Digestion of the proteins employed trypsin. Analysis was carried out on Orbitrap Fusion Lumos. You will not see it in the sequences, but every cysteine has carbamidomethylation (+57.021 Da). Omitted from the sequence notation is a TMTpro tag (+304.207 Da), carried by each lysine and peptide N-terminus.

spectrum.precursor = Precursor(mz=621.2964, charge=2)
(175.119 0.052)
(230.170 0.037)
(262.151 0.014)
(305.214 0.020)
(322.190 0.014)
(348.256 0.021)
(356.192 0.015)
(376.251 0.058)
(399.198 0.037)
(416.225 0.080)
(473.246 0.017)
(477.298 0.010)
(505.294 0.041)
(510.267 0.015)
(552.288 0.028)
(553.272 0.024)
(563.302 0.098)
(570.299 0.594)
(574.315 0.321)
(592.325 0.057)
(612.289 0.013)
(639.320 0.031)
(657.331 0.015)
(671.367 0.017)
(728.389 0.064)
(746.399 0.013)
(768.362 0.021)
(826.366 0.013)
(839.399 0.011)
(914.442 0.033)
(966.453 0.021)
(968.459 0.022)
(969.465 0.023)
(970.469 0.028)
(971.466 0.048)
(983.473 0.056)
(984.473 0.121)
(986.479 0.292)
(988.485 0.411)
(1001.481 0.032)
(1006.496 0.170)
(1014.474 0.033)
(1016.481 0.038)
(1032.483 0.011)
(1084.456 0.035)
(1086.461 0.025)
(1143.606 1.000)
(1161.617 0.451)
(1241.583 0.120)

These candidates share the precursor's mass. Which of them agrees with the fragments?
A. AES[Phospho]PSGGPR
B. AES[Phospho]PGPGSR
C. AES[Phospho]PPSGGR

AES[Phospho]PGPGSR, labeled B. The b and y ion matches total 5 for A, 8 for B and 5 for C.

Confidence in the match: high, 99%
Peak annotations:
* 175.12 = y(1)
* 262.15 = y(2)
* 416.23 = y(4)
* 473.25 = y(5)
* 570.30 = y(6)
* 376.25 = b(1)
* 505.29 = b(2)
* 826.37 = b(5)
* 399.20 = y(4)-NH3
* 552.29 = y(6)-H2O
* 553.27 = y(6)-NH3
* 639.32 = y(7)-H3PO4
* 768.36 = y(8)-H3PO4
* 574.32 = b(3)-H3PO4
* 671.37 = b(4)-H3PO4
* 728.39 = b(5)-H3PO4
* 348.26 = a(1)
* 477.30 = a(2)
* 612.29 = precursor-H2O++
* 1241.58 = precursor
* 305.21 = tag ion